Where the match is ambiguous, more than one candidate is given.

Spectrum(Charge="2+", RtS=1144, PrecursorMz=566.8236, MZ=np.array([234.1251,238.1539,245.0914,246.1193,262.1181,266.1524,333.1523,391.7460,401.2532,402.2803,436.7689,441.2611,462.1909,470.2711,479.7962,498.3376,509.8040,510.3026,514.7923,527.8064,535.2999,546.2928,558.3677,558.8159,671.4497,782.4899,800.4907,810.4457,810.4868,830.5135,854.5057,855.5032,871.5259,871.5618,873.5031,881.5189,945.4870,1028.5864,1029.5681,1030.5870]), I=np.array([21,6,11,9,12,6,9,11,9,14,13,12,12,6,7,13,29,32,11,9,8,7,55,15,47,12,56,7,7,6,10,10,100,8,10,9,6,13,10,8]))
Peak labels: 402.2803 -> y3+, 558.3677 -> y4+, 671.4497 -> y5+, 800.4907 -> y6+, 871.5259 -> y7+, 509.8040 -> y8++, 262.1181 -> b2+, 333.1523 -> b3+, 462.1909 -> b4+, 782.4899 -> y6-H2O+, 391.7460 -> y6-H2O++, 854.5057 -> y7-NH3+, 245.0914 -> b2-NH3+, 234.1251 -> a2+, 510.3026 -> y8++ M+1, 855.5032 -> y7-NH3+ M+1
Possible peptides:
1) NFAELK(+27.99)VKR (prob. 85%)
2) NFAELKVK(+27.99)R (prob. 5%)
Calculated monoisotopic mass: 1131.6400 Da | Mass error: -6.5 ppm | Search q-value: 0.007

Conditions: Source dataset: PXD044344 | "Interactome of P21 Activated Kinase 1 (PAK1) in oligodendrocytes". Taxon: Rattus norvegicus. Recorded for this sample: material: primary oligodendrocyte culture cells; treatment: anti-PAK1 immunoprecipitation; time: 4 days in vitro; extract: PAK1 immunoprecipitate, in-gel trypsin digest. Digestion of the proteins employed trypsin. Mass spectrometer: timsTOF Pro.